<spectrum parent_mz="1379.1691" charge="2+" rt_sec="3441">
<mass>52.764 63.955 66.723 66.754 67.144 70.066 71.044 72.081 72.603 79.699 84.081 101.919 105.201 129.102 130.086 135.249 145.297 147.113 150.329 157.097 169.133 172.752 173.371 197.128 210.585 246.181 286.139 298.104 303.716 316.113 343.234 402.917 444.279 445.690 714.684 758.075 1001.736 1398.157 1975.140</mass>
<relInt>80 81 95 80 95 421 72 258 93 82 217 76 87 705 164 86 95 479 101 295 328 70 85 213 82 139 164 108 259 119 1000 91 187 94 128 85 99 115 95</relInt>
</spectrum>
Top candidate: GVEADSVTISEDYRPDFMLSTTPVK
How sure: 90%
Modified residues: none | Calculated monoisotopic mass: 2756.3215 Da | Precursor neutral mass: 2756.324 Da
Annotation: imm P = 70.066 | imm V = 72.081 | imm K-NH3 = 84.081 | a2 = 129.102 | y1-NH3 = 130.086 | y1 = 147.113 | b2 = 157.097 | int. PV-CO = 169.133 | int. PV = 197.128 | y2 = 246.181 | b3 = 286.139 | int. EAD-H2O = 298.104 | int. EAD = 316.113 | y3 = 343.234 | y4 = 444.279

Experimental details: This one is from Fructobacillus tropaeoli. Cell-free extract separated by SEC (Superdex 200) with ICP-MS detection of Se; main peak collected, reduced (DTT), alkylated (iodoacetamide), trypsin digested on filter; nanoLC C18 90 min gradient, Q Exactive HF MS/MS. Experimental condition: strain: CRL 2034; material: cell-free extract; medium: MRSf; time: 24 h growth; extract: size-exclusion chromatography selenium peak fraction, trypsin digest. Cleavage enzyme: trypsin. The spectra come from Q Exactive HF, and fragmentation was by HCD.